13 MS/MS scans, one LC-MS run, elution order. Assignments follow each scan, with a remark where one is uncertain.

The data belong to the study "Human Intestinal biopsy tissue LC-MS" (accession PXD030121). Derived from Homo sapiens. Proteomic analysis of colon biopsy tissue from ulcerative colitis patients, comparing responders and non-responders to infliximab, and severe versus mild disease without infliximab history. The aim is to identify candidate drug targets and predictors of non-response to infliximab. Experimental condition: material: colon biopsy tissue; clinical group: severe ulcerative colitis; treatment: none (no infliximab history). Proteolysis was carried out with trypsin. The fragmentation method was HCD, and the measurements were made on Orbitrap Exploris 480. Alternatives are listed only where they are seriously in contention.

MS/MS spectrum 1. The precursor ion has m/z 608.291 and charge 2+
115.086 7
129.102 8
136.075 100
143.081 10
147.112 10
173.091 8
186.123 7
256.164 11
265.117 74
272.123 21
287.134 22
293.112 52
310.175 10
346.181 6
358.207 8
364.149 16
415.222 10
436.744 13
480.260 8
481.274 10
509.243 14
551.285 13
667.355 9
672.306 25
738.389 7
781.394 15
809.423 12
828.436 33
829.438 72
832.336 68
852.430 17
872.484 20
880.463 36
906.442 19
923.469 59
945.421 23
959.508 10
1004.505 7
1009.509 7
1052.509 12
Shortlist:
  YEAANWK[Carbamyl]YK 90%
Modified residues: carbamylation on K7 | Calculated mass: 1214.5720 Da | Backbone bonds with an ion: 8 of 8
Interpreted peaks: int(AA-CO) (115.09); y1-H2O (129.10); immonium Y (136.08); int(AA) (143.08); y1 (147.11); a2 (265.12); int(EAA) (272.12); b2 (293.11); y2 (310.18); b3 (364.15); y3 (481.27); y4 (667.36); y5 (781.39); y6 (852.43); y7-NH3 (906.44); y7 (923.47); y8 (1052.51)

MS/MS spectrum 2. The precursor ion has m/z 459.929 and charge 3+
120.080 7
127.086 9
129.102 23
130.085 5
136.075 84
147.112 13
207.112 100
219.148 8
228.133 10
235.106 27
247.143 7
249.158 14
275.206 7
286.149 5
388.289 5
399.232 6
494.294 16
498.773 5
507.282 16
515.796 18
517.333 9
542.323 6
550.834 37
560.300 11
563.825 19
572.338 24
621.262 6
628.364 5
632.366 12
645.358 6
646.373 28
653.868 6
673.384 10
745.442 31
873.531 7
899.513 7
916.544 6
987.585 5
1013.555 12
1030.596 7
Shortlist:
  AYINK[Carbamyl]VEELKK 90%
Modified residues: carbamylation on K5 | Calculated mass: 1376.7664 Da | Backbone bonds with an ion: 10 of 10
Interpreted peaks: y1-H2O (129.10); y1-NH3 (130.09); immonium Y (136.08); y1 (147.11); a2 (207.11); int(IN) (228.13); b2 (235.11); y2 (275.21); int(NK[Carbamyl]) (286.15); y3 (388.29); int(INK[Carbamyl]) (399.23); y8-NH3^2 (507.28); y8^2 (515.80); y4 (517.33); y9-NH3^2 (563.83); y9^2 (572.34); y5-H2O (628.36); y10-NH3^2 (645.36); y5 (646.37); y10^2 (653.87); y6 (745.44); y7-NH3 (899.51); y7 (916.54); y8-NH3 (1013.56)

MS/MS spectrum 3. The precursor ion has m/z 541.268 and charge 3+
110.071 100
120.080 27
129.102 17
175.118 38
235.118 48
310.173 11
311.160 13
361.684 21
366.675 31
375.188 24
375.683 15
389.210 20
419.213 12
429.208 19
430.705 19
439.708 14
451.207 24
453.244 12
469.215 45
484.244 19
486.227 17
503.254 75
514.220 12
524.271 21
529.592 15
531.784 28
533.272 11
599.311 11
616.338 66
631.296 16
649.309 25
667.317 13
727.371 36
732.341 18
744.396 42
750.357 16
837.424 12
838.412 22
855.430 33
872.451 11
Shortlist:
  HPSFPTT[Dehydrated]QQLNVDR 45%
  HPSFPT[Dehydrated]TQQLNVDR 40%
Interpreted peaks under the best match: immonium H (110.07); immonium F (120.08); y1 (175.12); b2 (235.12); b7-H2O^2 (366.68); b7^2 (375.68); y3 (389.21); int(PSFP) (429.21); b8-H2O^2 (430.71); b8^2 (439.71); b4-H2O (451.21); int(T[Dehydrated]QQL) (453.24); b4 (469.22); y4-NH3 (486.23); y4 (503.25); y5-NH3 (599.31); y5 (616.34); b6-H2O (649.31); b6 (667.32); y6-NH3 (727.37); b7-H2O (732.34); y6 (744.40); b7 (750.36); y7-NH3 (855.43); y7 (872.45)

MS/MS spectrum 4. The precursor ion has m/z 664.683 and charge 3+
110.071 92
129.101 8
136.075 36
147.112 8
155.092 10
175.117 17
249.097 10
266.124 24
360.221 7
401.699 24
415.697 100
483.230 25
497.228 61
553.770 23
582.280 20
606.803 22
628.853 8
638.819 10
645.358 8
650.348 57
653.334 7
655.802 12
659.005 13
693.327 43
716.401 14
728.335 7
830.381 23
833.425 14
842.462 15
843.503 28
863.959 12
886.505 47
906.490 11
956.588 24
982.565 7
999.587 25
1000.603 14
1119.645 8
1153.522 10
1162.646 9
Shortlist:
  HQAQIDHYLGLANK[Carbamyl]NVK 85%
Modified residues: carbamylation on K14 | Calculated mass: 1991.0337 Da | Backbone bonds with an ion: 10 of 16
Interpreted peaks: immonium H (110.07); y1-H2O (129.10); immonium Y (136.08); y1 (147.11); b2-NH3 (249.10); b2 (266.12); y3 (360.22); b7^2 (415.70); b8^2 (497.23); b9^2 (553.77); b10^2 (582.28); b11^2 (638.82); y5 (645.36); parent-NH3^3 (659.01); b6 (693.33); y6 (716.40); b7 (830.38); y15^2 (863.96); y8 (886.51); y9-NH3 (982.57); y9 (999.59); y10 (1162.65)

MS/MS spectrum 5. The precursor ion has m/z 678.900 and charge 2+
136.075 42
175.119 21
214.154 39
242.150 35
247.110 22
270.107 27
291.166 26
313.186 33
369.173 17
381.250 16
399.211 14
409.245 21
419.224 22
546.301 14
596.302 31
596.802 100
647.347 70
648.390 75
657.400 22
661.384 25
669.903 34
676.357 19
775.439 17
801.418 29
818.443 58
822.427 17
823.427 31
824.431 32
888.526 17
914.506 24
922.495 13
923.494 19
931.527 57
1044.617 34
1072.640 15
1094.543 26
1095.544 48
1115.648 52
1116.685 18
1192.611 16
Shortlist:
  QLALLK[Carbamyl]TNSAVR 90%
Modified residues: carbamylation on K6 | Calculated mass: 1355.7885 Da | Backbone bonds with an ion: 7 of 11
Interpreted peaks: y1 (175.12); a2 (214.15); b2 (242.15); b3 (313.19); b4-NH3 (409.25); y5 (546.30); y6 (647.35); parent-H2O^2 (669.90); y7-NH3 (801.42); y7 (818.44); y8-NH3 (914.51); y8 (931.53); y9 (1044.62); y10 (1115.65)

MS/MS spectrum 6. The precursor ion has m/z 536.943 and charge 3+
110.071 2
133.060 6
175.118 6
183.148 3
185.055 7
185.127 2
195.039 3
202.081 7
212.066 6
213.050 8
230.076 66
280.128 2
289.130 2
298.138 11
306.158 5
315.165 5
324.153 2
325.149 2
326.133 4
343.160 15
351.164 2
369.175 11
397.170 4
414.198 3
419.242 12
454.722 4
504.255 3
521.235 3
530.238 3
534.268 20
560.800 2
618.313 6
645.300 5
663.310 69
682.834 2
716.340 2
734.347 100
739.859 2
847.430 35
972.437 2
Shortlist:
  IPPYHYIHVLDQN 35%
  DNLYLRTVPC[Carbamidomethyl]TTR 10%
Interpreted peaks under the best match: immonium H (110.07); y1 (133.06); a2 (183.15); b9^2 (560.80); y12-NH3^2 (739.86)

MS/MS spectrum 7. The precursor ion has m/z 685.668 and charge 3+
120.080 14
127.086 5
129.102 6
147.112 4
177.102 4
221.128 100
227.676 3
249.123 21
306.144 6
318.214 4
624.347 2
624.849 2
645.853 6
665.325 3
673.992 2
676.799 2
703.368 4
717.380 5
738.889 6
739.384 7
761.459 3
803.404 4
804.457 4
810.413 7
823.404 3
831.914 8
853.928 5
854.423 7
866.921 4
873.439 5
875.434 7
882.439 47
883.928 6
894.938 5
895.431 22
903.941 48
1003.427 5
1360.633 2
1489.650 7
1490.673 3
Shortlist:
  TFGSGEADC[Carbamidomethyl]GLRPLFEK[Carbamyl]K 90%
Modified residues: carbamidomethylation on C9 and carbamylation on K17 | Calculated mass: 2053.9891 Da | Backbone bonds with an ion: 10 of 17
Interpreted peaks: immonium F (120.08); y1-H2O (129.10); y1 (147.11); a2 (221.13); b2 (249.12); b3 (306.14); y2 (318.21); y10^2 (645.85); y11^2 (703.37); y12^2 (738.89); y13^2 (803.40); y6 (804.46); y14-NH3^2 (823.40); y14^2 (831.91); y15-NH3^2 (866.92); y15^2 (875.43); y16-H2O^2 (894.94); y16-NH3^2 (895.43); y16^2 (903.94)

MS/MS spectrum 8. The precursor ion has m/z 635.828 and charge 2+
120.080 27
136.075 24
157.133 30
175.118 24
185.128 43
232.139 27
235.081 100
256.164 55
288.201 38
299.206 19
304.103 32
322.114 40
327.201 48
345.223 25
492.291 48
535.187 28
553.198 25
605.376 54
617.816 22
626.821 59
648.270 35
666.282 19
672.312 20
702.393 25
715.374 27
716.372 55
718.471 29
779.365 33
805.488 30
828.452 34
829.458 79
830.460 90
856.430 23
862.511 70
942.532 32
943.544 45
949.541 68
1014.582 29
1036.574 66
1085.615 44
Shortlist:
  HN[Ammonia-loss]SSGSILFLGR 75%
Interpreted peaks: immonium F (120.08); y1 (175.12); y2 (232.14); b2 (235.08); b3-H2O (304.10); b3 (322.11); y3 (345.22); y4 (492.29); b6-H2O (535.19); b6 (553.20); y5 (605.38); parent-H2O^2 (626.82); b7-H2O (648.27); b7 (666.28); b8 (779.37); y7 (805.49); y8 (862.51); y9 (949.54); y10 (1036.57)

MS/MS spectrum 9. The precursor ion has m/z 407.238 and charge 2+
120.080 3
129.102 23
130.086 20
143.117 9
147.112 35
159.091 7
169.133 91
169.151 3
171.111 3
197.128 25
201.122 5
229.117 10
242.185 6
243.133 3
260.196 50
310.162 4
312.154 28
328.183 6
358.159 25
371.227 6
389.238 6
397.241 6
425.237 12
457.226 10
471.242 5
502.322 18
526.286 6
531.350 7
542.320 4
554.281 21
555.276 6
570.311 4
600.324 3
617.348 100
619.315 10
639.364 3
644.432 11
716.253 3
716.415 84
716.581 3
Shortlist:
  PVDLELK 99%
Modified residues: none | Calculated mass: 812.4644 Da | Backbone bonds with an ion: 6 of 6
Interpreted peaks: y1-H2O (129.10); y1-NH3 (130.09); y1 (147.11); a2 (169.13); b2 (197.13); int(DL-CO) (201.12); int(DL) (229.12); y2-H2O (242.19); int(LE) (243.13); y2 (260.20); b3 (312.15); int(VDL) (328.18); int(DLE) (358.16); y3-H2O (371.23); y3 (389.24); a4 (397.24); b4 (425.24); int(VDLE) (457.23); int(DLEL) (471.24); y4 (502.32); a5 (526.29); b5 (554.28); y5-NH3 (600.32); y5 (617.35); y6 (716.42)

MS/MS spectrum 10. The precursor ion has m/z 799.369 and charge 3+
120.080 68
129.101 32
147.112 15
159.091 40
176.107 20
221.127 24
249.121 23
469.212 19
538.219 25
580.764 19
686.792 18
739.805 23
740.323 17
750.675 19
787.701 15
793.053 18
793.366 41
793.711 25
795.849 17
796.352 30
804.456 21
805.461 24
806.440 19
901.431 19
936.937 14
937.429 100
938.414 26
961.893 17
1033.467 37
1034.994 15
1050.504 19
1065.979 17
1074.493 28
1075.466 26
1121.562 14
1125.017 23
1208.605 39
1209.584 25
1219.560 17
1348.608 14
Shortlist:
  FTDDDKTDHLSWEW[Dioxidation]NLTIK 40%
Interpreted peaks: immonium F (120.08); y1-H2O (129.10); y1 (147.11); immonium W (159.09); a2 (221.13); b2 (249.12); b9^2 (538.22); parent-H2O^3 (793.37); b13^2 (795.85); b13^2 isotope (796.35); y6 (806.44); b15^2 (961.89); y17-NH3^2 (1065.98); y17^2 (1074.49); y8 (1121.56); y18^2 (1125.02); y9 (1208.61)

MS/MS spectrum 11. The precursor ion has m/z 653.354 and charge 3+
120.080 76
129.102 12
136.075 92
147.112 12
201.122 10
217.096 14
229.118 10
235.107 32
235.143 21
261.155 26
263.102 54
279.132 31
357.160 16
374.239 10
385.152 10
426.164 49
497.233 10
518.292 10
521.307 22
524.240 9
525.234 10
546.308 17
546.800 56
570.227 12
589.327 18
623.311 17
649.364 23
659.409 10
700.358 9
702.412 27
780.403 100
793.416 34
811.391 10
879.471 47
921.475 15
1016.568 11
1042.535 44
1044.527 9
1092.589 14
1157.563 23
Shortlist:
  VEEEIQTLSQVLAAK[Carbamyl]EK 35%
Interpreted peaks: y1-H2O (129.10); y1 (147.11); a2 (201.12); b2 (229.12); y4 (518.29); y5 (589.33); y6 (702.41); y16-NH3^2 (921.48); y9 (1016.57); b10 (1157.56)

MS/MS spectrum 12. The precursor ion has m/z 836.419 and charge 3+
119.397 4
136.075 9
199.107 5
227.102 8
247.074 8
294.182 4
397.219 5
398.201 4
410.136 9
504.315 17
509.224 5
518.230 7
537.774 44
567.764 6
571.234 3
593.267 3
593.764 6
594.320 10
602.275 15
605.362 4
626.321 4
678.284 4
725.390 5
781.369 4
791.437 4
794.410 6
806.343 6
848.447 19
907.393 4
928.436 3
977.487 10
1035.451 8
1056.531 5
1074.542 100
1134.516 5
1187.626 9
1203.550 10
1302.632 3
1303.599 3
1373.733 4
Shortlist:
  MDYPK[Carbamyl]QTQVSVLPEGGETPLFK 85%
Modified residues: carbamylation on K5 | Calculated mass: 2506.2414 Da | Backbone bonds with an ion: 14 of 21
Interpreted peaks: immonium Y (136.08); int(TP) (199.11); int(PE) (227.10); b2 (247.07); y2 (294.18); int(PK[Carbamyl]Q) (397.22); b3 (410.14); y4 (504.32); b8-H2O^2 (509.22); b8^2 (518.23); y10^2 (537.77); b9^2 (567.76); int(PEGGET) (571.23); y11^2 (594.32); b10-H2O^2 (602.28); y5 (605.36); int(PK[Carbamyl]QTQ) (626.32); b5 (678.28); int(PK[Carbamyl]QTQV) (725.39); b6 (806.34); y8 (848.45); b7 (907.39); y9 (977.49); b8 (1035.45); y10-H2O (1056.53); y10 (1074.54); b9 (1134.52); y11 (1187.63); b10-H2O (1203.55); b11-NH3 (1303.60); y13 (1373.73)

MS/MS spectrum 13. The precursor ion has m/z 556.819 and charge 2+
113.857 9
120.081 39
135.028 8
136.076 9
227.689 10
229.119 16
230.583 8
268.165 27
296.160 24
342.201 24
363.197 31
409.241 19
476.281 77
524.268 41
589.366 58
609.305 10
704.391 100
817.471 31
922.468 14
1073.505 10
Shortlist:
  [Glu->pyro-Glu]-EAILDIITSR 75%
Interpreted peaks: int(LD) (229.12); a3 (268.17); b3 (296.16); int(ILD) (342.20); y3 (363.20); b4 (409.24); y4 (476.28); b5 (524.27); y5 (589.37); y6 (704.39); y7 (817.47)